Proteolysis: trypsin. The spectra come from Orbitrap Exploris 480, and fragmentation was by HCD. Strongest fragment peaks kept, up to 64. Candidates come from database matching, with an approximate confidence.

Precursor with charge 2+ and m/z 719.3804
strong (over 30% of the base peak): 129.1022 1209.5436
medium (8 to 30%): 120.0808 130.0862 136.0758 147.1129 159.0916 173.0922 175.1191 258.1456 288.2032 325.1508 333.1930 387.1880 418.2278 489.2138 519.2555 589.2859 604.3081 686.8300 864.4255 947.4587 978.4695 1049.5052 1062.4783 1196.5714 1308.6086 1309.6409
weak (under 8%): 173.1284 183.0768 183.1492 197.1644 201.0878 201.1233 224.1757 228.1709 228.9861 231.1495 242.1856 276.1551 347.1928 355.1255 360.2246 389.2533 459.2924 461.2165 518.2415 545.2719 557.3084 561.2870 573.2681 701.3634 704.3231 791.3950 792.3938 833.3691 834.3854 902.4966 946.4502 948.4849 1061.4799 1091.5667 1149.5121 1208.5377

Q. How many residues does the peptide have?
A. A total of 12 residues.

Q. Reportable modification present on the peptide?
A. No modifications to list.

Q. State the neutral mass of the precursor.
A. 1436.746 Da, calculated as (m/z − 1.00728) × 2.

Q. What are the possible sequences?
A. KLFANPYWAAEK
ID confidence: high, 99%

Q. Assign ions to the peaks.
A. 120.0808 F immonium, 129.1022 y_1-18, 130.0862 y_1-17, 136.0758 Y immonium, 147.1129 y_1, 159.0916 W immonium, 224.1757 b_2-18, 242.1856 b_2, 258.1456 y_2-18, 276.1551 y_2, 347.1928 y_3, 389.2533 b_3, 418.2278 y_4, 518.2415 internal PYWA, 557.3084 b_5-17, 604.3081 y_5, 864.4255 y_7, 978.4695 y_8, 1049.5052 y_9, 1091.5667 b_9, 1196.5714 y_10
Likely interfering peptide: KVFDLEDEGDIR (2+, m/z 718.36): 175.1191 y_1, 228.1709 b_2, 288.2032 y_2, 704.3231 y_6, 946.4502 y_8, 1061.4799 y_9, 1208.5377 y_10